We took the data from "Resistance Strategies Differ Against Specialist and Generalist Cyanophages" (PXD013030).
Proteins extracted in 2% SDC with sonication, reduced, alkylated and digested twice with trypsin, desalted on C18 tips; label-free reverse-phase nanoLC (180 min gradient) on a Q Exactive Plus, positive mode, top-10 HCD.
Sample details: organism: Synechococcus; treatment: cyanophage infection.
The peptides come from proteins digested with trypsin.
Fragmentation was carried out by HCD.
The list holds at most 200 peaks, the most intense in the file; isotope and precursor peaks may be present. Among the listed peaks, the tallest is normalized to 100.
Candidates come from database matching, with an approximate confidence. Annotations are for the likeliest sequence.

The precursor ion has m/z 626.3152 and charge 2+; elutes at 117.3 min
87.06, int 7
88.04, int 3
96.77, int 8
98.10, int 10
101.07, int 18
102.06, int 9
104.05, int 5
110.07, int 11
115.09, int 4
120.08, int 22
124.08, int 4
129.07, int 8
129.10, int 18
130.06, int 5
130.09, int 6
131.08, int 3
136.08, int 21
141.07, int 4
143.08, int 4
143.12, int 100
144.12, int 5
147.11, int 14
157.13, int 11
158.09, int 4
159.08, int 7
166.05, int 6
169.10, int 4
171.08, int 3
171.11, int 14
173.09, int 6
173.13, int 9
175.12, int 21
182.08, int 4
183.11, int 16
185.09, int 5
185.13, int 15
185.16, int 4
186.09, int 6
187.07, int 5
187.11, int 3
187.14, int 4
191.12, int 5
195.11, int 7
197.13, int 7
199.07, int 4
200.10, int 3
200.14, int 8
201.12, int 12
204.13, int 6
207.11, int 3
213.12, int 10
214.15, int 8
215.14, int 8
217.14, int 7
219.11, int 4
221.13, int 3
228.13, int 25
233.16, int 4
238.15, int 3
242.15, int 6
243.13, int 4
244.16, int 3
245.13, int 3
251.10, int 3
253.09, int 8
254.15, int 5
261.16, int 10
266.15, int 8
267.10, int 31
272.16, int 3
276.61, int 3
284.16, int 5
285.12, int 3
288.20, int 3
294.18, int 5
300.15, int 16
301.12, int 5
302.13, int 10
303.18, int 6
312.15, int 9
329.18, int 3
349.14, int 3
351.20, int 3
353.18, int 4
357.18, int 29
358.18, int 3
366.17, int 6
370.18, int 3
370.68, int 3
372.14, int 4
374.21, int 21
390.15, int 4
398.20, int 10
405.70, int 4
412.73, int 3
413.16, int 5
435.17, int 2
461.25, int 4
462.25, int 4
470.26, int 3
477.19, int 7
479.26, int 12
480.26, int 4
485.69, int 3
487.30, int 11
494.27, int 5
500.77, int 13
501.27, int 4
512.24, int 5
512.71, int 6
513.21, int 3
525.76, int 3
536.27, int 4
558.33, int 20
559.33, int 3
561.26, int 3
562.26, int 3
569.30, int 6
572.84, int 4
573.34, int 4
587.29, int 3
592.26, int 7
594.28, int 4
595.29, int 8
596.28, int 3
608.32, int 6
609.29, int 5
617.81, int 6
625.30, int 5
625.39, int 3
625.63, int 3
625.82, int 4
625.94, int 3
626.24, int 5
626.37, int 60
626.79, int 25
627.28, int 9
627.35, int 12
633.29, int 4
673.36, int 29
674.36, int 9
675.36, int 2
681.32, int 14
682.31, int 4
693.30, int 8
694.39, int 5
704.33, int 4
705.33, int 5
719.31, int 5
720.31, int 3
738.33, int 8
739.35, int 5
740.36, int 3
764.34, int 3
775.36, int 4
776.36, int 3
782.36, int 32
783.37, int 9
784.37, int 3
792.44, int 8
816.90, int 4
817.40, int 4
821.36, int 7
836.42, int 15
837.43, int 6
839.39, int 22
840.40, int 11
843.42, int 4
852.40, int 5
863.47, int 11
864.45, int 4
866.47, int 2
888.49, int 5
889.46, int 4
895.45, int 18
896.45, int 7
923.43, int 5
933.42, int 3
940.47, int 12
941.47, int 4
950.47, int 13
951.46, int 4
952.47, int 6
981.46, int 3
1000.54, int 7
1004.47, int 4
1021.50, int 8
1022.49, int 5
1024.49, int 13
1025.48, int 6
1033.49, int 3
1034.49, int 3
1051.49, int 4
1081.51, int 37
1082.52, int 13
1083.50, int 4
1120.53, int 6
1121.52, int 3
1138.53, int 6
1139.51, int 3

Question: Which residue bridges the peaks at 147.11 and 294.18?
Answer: The two peaks differ by 147.07; this matches phenylalanine (F), residue mass 147.07.

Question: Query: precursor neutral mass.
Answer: First m/z − 1.00728, then × 2: 1250.616 Da.

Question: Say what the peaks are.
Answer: 143.12: a1; 1081.51: y10; 782.36: y7; 357.18: b3; 228.13: b2; 120.08: imm(F); 101.07: imm(Q); 129.10: y1-H2O; 895.45: y8; 300.15: int GEI; 147.11: y1; 681.32: y6; 171.11: b1; 1024.49: y9; 1082.52: y10 13C; 479.26: y4; 102.06: imm(E); 783.37: y7 13C; 200.14: a2; 896.45: y8 13C; 130.09: y1-NH3; 301.12: int DGQ; 294.18: y2; 144.12: a1 13C; 461.25: y4-H2O; 480.26: y4 13C; 470.26: b4; 784.37: y7 13C2; 358.18: b3 13C; 329.18: a3; 88.04: imm(D)

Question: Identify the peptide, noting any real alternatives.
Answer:
1) (cam)-IGEITSDGQFK	85%

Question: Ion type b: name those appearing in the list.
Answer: b1, b2, b3 and b4.

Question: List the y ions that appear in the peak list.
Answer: y1, y2, y4, y6, y7, y8, y9 and y10.

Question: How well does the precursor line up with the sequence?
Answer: Calculated m/z 626.3144 implies an error of +1.2 ppm.